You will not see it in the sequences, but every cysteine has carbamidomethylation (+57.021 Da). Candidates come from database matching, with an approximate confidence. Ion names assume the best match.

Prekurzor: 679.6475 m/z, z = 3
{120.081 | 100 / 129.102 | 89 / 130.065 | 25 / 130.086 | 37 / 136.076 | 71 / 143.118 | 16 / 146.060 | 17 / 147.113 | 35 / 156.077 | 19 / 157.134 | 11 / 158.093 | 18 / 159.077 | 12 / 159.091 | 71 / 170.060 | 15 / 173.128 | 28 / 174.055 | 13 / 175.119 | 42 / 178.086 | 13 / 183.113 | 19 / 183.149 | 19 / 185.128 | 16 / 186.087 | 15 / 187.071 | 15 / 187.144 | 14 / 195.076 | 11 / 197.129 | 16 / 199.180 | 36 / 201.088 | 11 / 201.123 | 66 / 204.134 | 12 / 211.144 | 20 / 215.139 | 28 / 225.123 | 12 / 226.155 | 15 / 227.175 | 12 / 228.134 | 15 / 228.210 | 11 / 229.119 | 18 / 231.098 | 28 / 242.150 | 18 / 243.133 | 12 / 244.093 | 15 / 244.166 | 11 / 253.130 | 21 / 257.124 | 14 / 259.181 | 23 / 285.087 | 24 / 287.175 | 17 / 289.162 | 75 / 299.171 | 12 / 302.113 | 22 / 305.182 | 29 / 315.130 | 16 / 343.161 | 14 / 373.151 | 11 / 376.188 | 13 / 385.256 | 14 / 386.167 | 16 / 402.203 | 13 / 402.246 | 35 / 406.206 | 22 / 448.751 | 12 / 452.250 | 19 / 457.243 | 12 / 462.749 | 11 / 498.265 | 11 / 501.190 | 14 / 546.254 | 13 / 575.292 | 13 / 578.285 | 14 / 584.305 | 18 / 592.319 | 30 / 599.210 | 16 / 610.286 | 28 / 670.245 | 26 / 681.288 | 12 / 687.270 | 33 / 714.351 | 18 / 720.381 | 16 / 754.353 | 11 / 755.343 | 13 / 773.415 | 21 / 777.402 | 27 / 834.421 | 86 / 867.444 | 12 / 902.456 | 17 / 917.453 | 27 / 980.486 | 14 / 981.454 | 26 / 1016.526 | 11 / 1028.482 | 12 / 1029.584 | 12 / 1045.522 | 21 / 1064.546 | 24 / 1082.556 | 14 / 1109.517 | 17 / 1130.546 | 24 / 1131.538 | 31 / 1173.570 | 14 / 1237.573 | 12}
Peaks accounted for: y1-NH3 at 158.093; immonium W at 159.091; y1 at 175.119; internal-LGG at 228.134; y3 at 289.162; internal-NAI at 299.171; b2 at 302.113; internal-AEN at 315.130; b3 at 373.151; internal-AENA at 386.167; y4 at 402.246; y5-NH3 at 575.292; y5 at 592.319; b5-NH3 at 599.210; b6-NH3 at 670.245; b6 at 687.270; y6 at 720.381; y7 at 777.402; y8 at 834.421; y9-CH4SO at 917.453; y9 at 981.454; y10-CH4SO at 1045.522; y10 at 1109.517; y11-CH4SO at 1173.570; y11 at 1237.573
Ranking:
#1 WDAENAIQQM(+15.99)GGQW(+3.99)LGGR, strong, 90%
Formula: C86H129N27O29S
Calculated monoisotopic mass: 2035.9170 Da
Error: +1.8 ppm
Source protein: Cytotoxic granule associated RNA binding protein TIA1 (TIA1, P31483)
Position in protein: 158-175
Measured neutral mass: 2035.921 Da

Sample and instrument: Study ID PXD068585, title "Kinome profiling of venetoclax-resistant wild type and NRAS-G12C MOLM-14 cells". The analysed material came from Homo sapiens. Proteolysis was carried out with trypsin. The instrument in this experiment was Q Exactive HF; ions were fragmented by HCD.